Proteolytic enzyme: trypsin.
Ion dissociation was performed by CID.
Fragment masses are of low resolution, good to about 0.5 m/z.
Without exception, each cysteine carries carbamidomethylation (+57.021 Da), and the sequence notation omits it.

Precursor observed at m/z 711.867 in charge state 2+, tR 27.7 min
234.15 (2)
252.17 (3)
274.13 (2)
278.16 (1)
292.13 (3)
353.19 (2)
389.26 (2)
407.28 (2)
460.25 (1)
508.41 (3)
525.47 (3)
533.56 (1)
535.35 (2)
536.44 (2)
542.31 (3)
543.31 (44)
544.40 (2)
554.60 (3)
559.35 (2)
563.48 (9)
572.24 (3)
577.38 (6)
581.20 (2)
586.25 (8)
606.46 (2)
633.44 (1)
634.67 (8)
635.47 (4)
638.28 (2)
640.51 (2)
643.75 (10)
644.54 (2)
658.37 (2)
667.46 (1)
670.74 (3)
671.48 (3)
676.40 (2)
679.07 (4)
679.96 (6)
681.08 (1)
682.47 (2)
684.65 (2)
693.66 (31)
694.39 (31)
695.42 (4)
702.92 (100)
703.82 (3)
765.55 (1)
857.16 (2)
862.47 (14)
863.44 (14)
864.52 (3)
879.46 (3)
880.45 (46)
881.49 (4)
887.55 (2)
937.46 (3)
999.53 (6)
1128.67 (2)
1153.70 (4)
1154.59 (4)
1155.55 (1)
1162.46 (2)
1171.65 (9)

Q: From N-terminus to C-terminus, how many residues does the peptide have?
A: 12 amino acid residues.

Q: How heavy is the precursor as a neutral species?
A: It comes to 1421.719 Da, via (m/z − 1.00728) × 2.

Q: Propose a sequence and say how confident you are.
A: QR[Label:13C(6)15N(4)]EPLMDGPHPK[Label:13C(6)15N(2)]
Confidence: almost certain

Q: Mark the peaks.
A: 252.17 (y2); 389.26 (y3); 543.31 (y5); 999.53 (y9); 880.45 (b7); 937.46 (b8); 1171.65 (b10); 234.15 (y2-H2O); 862.47 (b7-H2O); 1153.70 (b10-H2O); 702.92 (precursor-H2O++); 544.40 (y5 13C); 881.49 (b7 13C)

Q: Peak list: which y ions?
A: y2, y3, y5 and y9.

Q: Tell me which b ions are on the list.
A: b7, b8 and b10.

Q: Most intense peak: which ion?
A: m/z 702.92: precursor-H2O++, the whole peptide after loss of water.

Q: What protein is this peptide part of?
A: DUF2188 domain-containing protein (NWMN_2406, A0A0H3KIU5), residues 143 to 154.